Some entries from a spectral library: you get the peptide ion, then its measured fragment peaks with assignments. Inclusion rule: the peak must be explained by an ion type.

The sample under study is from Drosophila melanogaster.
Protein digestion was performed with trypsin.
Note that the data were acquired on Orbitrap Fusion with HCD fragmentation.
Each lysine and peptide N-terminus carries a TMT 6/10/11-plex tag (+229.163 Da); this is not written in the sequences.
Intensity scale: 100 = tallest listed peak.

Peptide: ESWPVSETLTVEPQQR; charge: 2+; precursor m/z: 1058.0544
158.092	4	y1-NH3
169.133	9	int(PV-CO)
175.119	24	y1
197.128	6	int(PV)
226.118	14	int(PQ)
230.170	60	whole tag
286.151	11	y2-NH3
303.177	6	y2
331.217	28	a1
354.177	10	int(PQQ)
359.212	57	b1
413.202	7	int(PVSE)
418.249	26	a2
428.234	13	b2-H2O
446.244	99	b2
511.262	31	y4-NH3
514.249	8	int(PVSET)
528.288	100	y4
604.328	66	a3
614.313	15	b3-H2O
632.323	56	b3
657.331	8	y5
729.378	6	b4
756.400	6	y6
800.450	5	a5
828.445	19	b5
857.447	12	y7
915.477	7	b6
970.531	9	y8
1044.518	10	b7
1049.544	4	parent-NH3++
1071.578	16	y9
1145.567	8	b8
1200.620	6	y10
1287.652	17	y11
1288.655	19	y11 iso1
1386.718	7	y12
1387.723	8	y12 iso1
1440.753	6	b11-H2O
1466.760	5	y13-NH3
1483.773	47	y13
1484.776	62	y13 iso1
1587.808	5	b12
1588.813	7	b12 iso1
1756.887	5	y15
1757.886	10	y15 iso1
Conf.: 0.99